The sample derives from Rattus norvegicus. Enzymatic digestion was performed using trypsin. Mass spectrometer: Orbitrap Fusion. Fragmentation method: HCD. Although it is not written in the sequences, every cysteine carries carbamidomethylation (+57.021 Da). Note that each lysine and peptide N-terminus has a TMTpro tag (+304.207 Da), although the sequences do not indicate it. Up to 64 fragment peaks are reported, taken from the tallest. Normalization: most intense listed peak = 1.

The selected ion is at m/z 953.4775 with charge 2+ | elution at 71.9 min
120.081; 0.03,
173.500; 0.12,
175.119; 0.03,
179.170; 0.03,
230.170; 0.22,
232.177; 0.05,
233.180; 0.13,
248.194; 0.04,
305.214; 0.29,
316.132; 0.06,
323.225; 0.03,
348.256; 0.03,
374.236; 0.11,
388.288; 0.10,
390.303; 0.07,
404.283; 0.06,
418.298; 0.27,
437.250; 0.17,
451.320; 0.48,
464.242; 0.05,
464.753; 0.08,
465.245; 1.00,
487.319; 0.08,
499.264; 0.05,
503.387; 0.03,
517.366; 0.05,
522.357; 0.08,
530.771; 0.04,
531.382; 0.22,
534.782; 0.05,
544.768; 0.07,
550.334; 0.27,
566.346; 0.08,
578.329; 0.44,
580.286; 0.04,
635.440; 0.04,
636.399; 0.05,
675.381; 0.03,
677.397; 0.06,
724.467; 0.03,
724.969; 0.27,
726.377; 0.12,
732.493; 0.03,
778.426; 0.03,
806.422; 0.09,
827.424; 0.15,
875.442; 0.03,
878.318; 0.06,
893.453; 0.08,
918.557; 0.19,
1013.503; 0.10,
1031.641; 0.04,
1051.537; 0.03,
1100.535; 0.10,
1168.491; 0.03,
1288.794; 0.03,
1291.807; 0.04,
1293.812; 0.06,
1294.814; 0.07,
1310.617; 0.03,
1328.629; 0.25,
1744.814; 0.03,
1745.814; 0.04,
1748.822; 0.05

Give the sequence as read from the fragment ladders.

A precursor at m/z 953.4775 with charge 2+ means a neutral mass of 1904.940 Da.

Beginning at water plus a proton (19.018), read the y ions from the C-terminus:
y1 451.320: +432.302 = K(+304.21)
y2 566.346: +115.026 = D
y3 726.377: +160.031 = C(+57.02)
y4 827.424: +101.047 = T
y5 1013.503: +186.079 = W
y6 1100.535: +87.032 = S
y8 1328.629: +228.094 = tentatively D + L/I, or E + V, or M + P, or N + N, order unknown
Step from the final y ion to the whole peptide (MH+): 577.32 = tentatively C(+57.02) + L/I, or S + W, after taking off the terminal +304.21, order unknown

Series: b; read from: N-terminus; start: a proton (1.007):
b1 465.245: +464.238 = C(+57.02) with the terminal +304.21
b2 578.329: +113.084 = L/I
b3 675.381: +97.052 = P
b4 806.422: +131.041 = M
b5 893.453: +87.031 = S

Result: CIPMSWTCDK, 1904.944 Da (calculated). The masses do not tell L from I, so that choice is not read from the ladders.

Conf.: very strong, 99%
Labelled peaks:
465.245,b_1
451.320,y_1
578.329,b_2
305.214,tag ion
550.334,a_2
1328.629,y_8
437.250,a_1
827.424,y_4
726.377,y_3
1013.503,y_5
1100.535,y_6
806.422,b_4
893.453,b_5
566.346,y_2
316.132,int. PMS
778.426,a_4
875.442,b_5-18
675.381,b_3
1310.617,y_8-18